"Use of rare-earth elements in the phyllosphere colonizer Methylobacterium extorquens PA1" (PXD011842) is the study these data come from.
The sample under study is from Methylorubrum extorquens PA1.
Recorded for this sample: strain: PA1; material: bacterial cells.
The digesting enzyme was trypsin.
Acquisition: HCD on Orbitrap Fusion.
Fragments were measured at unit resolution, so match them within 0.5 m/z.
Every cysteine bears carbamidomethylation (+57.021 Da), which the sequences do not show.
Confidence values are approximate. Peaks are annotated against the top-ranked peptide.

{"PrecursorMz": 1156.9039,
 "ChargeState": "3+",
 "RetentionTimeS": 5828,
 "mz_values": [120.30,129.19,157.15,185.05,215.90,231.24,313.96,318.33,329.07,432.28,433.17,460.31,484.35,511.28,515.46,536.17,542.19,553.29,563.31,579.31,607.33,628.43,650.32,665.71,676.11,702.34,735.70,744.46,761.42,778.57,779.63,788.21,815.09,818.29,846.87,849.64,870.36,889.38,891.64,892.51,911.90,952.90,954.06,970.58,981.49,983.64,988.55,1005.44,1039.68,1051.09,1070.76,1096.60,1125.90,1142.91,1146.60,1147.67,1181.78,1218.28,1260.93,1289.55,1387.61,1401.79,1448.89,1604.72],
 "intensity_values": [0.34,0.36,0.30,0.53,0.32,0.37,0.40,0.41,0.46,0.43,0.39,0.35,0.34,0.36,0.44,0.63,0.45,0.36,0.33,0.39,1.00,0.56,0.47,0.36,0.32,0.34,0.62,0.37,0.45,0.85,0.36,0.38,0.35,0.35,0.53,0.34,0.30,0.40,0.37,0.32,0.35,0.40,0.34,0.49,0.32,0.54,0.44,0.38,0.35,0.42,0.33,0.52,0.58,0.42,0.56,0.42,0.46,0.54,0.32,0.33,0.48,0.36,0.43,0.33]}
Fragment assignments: 318.33 y2, 432.28 y3, 579.31 y4, 650.32 y5, 778.57 y7, 891.64 y8, 889.38 y18++, 185.05 b2, 313.96 b3, 484.35 b5, 870.36 b8, 1604.72 b15, 129.19 y1-H2O, 157.15 a2, 1289.55 b26++ or y12, 120.30 F immonium, 779.63 y7 iso1
Shortlist:
1. ALEVAEEKEAMAQFGSADSGASLGDILGAAFNK[Carbamyl]K 40%
Neutral mass: 3467.690 Da